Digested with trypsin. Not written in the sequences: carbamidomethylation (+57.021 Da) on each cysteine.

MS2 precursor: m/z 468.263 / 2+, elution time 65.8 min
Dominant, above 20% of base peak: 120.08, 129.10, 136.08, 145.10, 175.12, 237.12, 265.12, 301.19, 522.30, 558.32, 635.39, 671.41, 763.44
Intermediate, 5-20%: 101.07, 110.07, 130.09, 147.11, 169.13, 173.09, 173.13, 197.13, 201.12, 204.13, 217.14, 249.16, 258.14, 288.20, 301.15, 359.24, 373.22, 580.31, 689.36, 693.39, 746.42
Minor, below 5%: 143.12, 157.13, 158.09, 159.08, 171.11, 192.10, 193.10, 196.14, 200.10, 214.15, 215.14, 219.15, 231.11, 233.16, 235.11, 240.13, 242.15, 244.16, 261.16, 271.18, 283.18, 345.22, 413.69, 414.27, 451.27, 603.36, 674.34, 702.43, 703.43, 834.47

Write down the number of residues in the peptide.
Length: 9 residues.

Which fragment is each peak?
a2 (237.12), y3 (301.19), imm(Y) (136.08), y7 (671.41), y6 (558.32), b2 (265.12), y1-H2O (129.10), y1 (147.11), internal-SL (201.12), y1-NH3 (130.09), y2 (204.13), internal-IGS (258.14), internal-SL-CO (173.13), y3-H2O (283.18), internal-IGS-H2O (240.13), y4 (414.27), internal-IG-CO (143.12), internal-IG (171.11), y5-H2O²⁺ (242.15), y8 (834.47)

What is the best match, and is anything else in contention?
TYIGSLPGK - firm, 99%

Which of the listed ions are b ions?
b2.

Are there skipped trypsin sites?
No.

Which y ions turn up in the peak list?
y1, y2, y3, y4, y6, y7 and y8.

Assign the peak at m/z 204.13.
Assignment for m/z 204.13: y2, i.e. the last 2 residues (GK), charge 1+.